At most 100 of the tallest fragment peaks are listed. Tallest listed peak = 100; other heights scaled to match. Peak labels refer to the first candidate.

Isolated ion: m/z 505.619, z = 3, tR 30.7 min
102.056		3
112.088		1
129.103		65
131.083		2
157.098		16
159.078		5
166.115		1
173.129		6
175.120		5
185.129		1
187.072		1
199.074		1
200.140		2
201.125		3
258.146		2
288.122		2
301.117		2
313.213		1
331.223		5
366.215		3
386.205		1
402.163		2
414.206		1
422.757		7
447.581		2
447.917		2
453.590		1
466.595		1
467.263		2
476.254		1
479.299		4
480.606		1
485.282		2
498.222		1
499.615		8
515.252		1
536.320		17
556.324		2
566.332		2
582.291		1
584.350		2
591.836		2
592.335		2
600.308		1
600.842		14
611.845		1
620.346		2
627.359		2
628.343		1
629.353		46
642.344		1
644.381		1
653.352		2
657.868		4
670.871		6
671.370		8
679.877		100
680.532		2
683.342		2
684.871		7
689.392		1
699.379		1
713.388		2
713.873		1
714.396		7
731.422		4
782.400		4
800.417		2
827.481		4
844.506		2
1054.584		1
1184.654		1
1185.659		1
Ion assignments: 175.120: y1+, 331.223: y2+, 166.115: y2++, 731.422: y6+, 366.215: y6++, 844.506: y7+, 422.757: y7++, 479.299: y8++, 536.320: y9++, 600.842: y10++, 629.353: y11++, 679.877: y12++, 453.590: y12+++, 157.098: b2+, 258.146: b3+, 670.871: b13++, 313.213: y2-H2O+, 556.324: y4-NH3+, 627.359: y5-NH3+, 714.396: y6-NH3+, 827.481: y7-NH3+, 591.836: y10-H2O++, 592.335: y10-NH3++, 620.346: y11-H2O++, 671.370: y12-NH3++, 129.103: a2+, 499.615: precursor-H2O+++, 131.083: int(TG-CO), 159.078: int(TG), 173.129: int(VT-CO), 185.129: int(AL), 187.072: int(GE), 201.125: int(VT), 288.122: int(TGE), 301.117: int(GEN), 402.163: int(TGEN), 102.056: Imm-E, 112.088: Imm-R-NH3
Sequence: GVTGENLLSALERR [firm]
Share of listed intensity explained: 85%
Bond coverage: 9 of 13
From protein: Small ribosomal subunit protein uS4 (rpsD, A0A4P6HSP9)
Protein positions: 86-99
Measured neutral mass: 1513.835 Da
Order not shown by the fragments: G1-V2, S9-E12

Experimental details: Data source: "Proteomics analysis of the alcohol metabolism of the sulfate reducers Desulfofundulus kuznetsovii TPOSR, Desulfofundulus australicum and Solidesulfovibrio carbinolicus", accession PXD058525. Conditions of this sample: material: cells; genotype: wild type; treatment: electron donor: ethanol; dose: 20 mM; medium: sulfate basal medium with cobalt and vitamin B12; time: mid-exponential phase. Digestion of the proteins employed trypsin. Mass spectrometer: Orbitrap Exploris 480. Fragmentation method: HCD.